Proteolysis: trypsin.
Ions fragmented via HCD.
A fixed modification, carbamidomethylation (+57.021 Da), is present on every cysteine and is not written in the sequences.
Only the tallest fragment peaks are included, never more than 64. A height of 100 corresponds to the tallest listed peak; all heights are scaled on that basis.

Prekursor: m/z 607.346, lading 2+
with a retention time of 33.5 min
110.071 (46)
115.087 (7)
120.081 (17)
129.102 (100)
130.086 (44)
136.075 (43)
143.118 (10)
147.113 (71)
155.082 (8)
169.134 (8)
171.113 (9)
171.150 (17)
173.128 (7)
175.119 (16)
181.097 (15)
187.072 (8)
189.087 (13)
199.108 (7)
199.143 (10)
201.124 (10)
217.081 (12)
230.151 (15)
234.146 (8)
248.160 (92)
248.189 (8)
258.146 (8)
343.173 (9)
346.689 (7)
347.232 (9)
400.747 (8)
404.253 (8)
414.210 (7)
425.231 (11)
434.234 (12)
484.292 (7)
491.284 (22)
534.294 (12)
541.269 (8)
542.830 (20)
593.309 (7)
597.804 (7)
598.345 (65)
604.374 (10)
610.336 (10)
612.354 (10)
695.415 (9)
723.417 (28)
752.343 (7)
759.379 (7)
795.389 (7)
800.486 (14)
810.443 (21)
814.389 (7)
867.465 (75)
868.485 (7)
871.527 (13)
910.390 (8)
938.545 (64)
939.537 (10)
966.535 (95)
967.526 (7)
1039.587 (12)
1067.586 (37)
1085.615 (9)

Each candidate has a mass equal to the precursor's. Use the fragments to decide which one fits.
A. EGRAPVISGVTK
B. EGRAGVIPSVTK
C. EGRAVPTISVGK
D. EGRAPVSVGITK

The peptide is EGRAPVISGVTK (A).

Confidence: secure, 99%
Peaks accounted for: {"y(1)-18": 129.102, "b(10)": 966.535, "y(2)": 248.160, "b(9)": 867.465, "y(1)": 147.113, "parent-18^2": 598.345, "a(10)": 938.545, "y(1)-17": 130.086, "b(11)": 1067.586, "b(7)": 723.417, "y(5)": 491.284, "b(8)": 810.443, "y(11)^2": 542.830, "y(2)-18": 230.151, "y(8)": 800.486, "y(9)": 871.527, "b(9)^2": 434.234, "a(11)": 1039.587, "b(11)^2": 534.294, "b(9)-18^2": 425.231, "b(6)": 610.336, "y(6)": 604.374, "internal IS": 201.124, "y(3)": 347.232, "b(3)": 343.173, "internal ISG": 258.146, "b(2)": 187.072, "y(8)^2": 400.747, "y(4)": 404.253, "internal IS-28": 173.128, "b(4)": 414.210, "b(6)-17": 593.309}